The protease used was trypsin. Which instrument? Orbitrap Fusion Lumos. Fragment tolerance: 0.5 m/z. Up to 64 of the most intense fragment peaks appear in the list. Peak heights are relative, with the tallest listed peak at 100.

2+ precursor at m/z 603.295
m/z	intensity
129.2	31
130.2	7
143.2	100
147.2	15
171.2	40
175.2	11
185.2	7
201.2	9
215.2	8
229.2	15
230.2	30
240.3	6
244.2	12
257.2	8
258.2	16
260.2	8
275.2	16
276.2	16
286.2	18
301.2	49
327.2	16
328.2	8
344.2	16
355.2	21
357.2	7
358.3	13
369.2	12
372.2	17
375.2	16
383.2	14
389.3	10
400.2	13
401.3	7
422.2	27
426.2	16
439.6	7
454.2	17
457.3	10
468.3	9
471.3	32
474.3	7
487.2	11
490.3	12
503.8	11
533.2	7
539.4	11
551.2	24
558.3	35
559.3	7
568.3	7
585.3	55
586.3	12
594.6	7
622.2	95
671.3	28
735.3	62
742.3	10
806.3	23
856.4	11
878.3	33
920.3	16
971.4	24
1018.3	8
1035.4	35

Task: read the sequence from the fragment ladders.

The neutral mass is 1204.575 Da for the 2+ precursor at m/z 603.295.

Beginning at water plus a proton (19.018), read the y ions from the C-terminus:
y1 147.2: +128.2 = K/Q
y2 275.2: +128.0 = K/Q
y3 422.2: +147.0 = a gap consistent with F, or M(+15.99)
y4 551.2: +129.0 = E
y5 622.2: +71.0 = A
y6 735.3: +113.1 = L/I
y7 806.3: +71.0 = A
y8 920.3: +114.0 = N
y9 1035.4: +115.1 = D
Difference between MH+ and the last y ion: 170.2 = a mass that would fit A + V, or G + L/I

b ions: N-terminus first, starting mass one proton (1.007):
b2 171.2: +170.2 = a mass that would fit A + V, or G + L/I
b3 286.2: +115.0 = D
b4 400.2: +114.0 = N
b5 471.3: +71.1 = A

Partial sequence: [gap 170.2]DNALAE[gap 147.0](K/Q)(K/Q). Any L could be I.

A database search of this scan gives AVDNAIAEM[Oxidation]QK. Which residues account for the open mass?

Gap 170.2 -> AV (170.106)
Gap 147.0 -> M[Oxidation] (147.035)
The whole peptide comes to 1204.576 Da, against 1204.575 measured.

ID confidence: confident, 99%
Explained peaks:
m/z 147.2: y1
m/z 275.2: y2
m/z 422.2: y3
m/z 551.2: y4
m/z 622.2: y5
m/z 735.3: y6
m/z 806.3: y7
m/z 920.3: y8
m/z 1035.4: y9
m/z 171.2: b2
m/z 286.2: b3
m/z 400.2: b4
m/z 471.3: b5
m/z 129.2: y1-H2O
m/z 257.2: y2-H2O
m/z 533.2: y4-H2O
m/z 1018.3: y9-NH3
m/z 383.2: b4-NH3
m/z 454.2: b5-NH3
m/z 143.2: a2
m/z 372.2: a4
m/z 258.2: a3 or y2-NH3